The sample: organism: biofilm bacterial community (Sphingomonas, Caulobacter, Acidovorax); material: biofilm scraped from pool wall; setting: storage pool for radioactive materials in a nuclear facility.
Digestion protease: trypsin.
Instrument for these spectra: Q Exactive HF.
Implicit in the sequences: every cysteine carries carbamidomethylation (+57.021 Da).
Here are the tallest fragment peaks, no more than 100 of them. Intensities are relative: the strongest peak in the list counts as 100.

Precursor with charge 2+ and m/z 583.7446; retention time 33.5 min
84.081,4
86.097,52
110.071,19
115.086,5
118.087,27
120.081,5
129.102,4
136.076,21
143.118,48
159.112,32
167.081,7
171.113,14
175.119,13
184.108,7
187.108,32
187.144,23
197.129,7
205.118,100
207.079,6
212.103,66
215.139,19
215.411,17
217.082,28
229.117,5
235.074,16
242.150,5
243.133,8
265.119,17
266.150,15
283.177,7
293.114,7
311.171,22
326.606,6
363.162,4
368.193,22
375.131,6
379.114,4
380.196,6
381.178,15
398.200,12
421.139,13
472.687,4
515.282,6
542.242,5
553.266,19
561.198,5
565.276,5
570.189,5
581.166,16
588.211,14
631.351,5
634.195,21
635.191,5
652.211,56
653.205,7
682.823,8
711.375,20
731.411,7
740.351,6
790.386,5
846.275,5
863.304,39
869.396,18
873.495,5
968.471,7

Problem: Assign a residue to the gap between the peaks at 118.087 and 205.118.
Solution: Delta = 87.031; match: serine (S) (residue mass 87.032).

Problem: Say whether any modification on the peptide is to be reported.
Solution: Yes; oxidation on M1.

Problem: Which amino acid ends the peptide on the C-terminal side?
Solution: The residue is valine (V).

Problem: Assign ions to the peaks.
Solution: 118.087 [y1 +V], 205.118 [y2 +S], 515.282 [y5 +PNV], 235.074 [b2 +M(ox)S], 421.139 [b4 +GE], 581.166 [b5 +C], 652.211 [b6 +A], 863.304 [b8 +PN], 187.108 [y2-H2O], 588.211 [b6-CH4SO], 634.195 [b6-H2O], 846.275 [b8-NH3], 207.079 [a2], 311.171 [int. PNV]

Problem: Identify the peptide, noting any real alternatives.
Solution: M(ox)SGECAPNVSV
Reliability: very high, 99%

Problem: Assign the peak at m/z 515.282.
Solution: Assignment for m/z 515.282: y5, i.e. the last 5 residues (PNVSV), charge 1+.

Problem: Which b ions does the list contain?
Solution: b2, b4, b5, b6 and b8.